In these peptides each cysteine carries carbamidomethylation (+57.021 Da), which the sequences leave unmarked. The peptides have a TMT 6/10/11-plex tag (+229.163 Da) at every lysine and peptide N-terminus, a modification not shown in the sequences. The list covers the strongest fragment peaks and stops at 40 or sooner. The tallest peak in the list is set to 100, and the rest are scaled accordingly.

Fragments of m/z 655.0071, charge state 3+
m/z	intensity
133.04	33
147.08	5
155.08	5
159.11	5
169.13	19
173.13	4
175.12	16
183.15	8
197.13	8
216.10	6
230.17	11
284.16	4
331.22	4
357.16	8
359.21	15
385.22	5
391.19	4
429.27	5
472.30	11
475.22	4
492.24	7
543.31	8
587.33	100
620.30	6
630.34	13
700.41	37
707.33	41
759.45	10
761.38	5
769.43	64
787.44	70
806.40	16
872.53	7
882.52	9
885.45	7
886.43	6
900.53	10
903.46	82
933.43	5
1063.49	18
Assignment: ELN(+0.98)ISICPVSQTSER (0.99)
Mods: deamidation on N3
Calculated monoisotopic mass: 1961.9931 Da
Bond coverage: 13 of 14
From protein: Lysosomal alpha-mannosidase (Man2b1, O09159)
Location: 495-509
Organism: Mus musculus
Observed mass: 1961.999 Da
Explained peaks: 133.04 (imm(C(cam))); 169.13 (internal PV-28); 175.12 (y1); 197.13 (internal PV); 216.10 (internal SQ); 230.17 (tag ion); 284.16 (internal PVS); 331.22 (a1); 357.16 (internal CPV); 359.21 (b1); 391.19 (y3); 472.30 (b2); 475.22 (y4-17); 492.24 (y4); 587.33 (b3); 620.30 (y5); 700.41 (b4); 707.33 (y6); 759.45 (a5); 769.43 (b5-18); 787.44 (b5); 806.40 (y7); 872.53 (a6); 882.52 (b6-18); 885.45 (y8-18); 886.43 (y8-17); 900.53 (b6); 903.46 (y8); 1063.49 (y9)

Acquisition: organism=Mus musculus. Sample details: strain: C57BL/6J; material: pancreatic islets.